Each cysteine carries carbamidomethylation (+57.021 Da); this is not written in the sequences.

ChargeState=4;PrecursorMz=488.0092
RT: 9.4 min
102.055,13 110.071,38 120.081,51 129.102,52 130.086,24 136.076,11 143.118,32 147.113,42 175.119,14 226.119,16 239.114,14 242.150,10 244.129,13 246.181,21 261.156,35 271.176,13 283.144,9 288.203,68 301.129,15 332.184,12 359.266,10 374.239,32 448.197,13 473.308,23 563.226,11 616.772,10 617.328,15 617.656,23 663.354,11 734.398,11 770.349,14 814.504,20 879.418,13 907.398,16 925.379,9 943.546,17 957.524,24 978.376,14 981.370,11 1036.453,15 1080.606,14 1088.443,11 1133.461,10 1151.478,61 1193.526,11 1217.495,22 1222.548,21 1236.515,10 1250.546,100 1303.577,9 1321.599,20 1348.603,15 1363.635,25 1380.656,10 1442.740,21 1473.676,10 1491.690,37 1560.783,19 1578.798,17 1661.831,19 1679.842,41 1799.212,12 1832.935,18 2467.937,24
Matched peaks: 147.11 is y1 | 246.18 is y2 | 359.27 is y3 | 814.50 is y7 | 943.55 is y8 | 1080.61 is y9 | 1578.80 is y13 | 1679.84 is y14 | 1250.55 is b11 | 130.09 is y1-17 | 1560.78 is y13-18 | 1661.83 is y14-18 | 1832.94 is y16-17 | 616.77 is b11-18^2 | 129.10 is a2 | 1222.55 is a11 | 102.06 is Imm-E | 110.07 is Imm-H
Peptide: VGLTHTMEHEDVIQIVK 99%
Cleavages seen: 9 of 16; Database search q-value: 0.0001; Observed mass: 1948.008 Da; Stretches of unproven order: V1-L3, H5-E8, V12-Q14

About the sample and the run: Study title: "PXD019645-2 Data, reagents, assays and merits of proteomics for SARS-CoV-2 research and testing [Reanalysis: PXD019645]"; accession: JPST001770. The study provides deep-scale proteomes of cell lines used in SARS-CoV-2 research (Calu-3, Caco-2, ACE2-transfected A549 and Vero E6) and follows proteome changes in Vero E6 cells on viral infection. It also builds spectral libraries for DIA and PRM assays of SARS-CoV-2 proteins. Enzyme: trypsin. MS/MS acquired on Orbitrap Fusion Lumos.